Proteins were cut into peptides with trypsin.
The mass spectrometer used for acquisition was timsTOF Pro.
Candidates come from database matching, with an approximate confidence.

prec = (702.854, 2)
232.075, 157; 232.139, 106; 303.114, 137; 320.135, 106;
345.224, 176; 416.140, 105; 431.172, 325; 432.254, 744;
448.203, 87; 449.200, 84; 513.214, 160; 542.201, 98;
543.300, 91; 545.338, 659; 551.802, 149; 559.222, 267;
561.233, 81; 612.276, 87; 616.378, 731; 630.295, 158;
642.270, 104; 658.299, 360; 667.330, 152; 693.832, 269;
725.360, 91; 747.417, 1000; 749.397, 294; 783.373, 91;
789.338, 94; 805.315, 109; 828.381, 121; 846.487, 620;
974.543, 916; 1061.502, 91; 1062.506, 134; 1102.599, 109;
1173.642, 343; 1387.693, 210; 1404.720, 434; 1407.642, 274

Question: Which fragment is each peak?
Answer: y2 = 232.14 | y3 = 345.22 | y4 = 432.25 | y5 = 545.34 | y6 = 616.38 | y7 = 747.42 | y8 = 846.49 | y9 = 974.54 | y10 = 1102.60 | y10++ = 551.80 | y11 = 1173.64 | y12++ = 667.33 | b2 = 232.08 | b3 = 303.11 | b4 = 431.17 | b5 = 559.22 | b6 = 658.30 | b7 = 789.34 | y10-NH3++ = 543.30 | b5-NH3 = 542.20

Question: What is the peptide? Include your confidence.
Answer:
  AC[+57.0215]AQQVMALSIGR (prob. 0.99)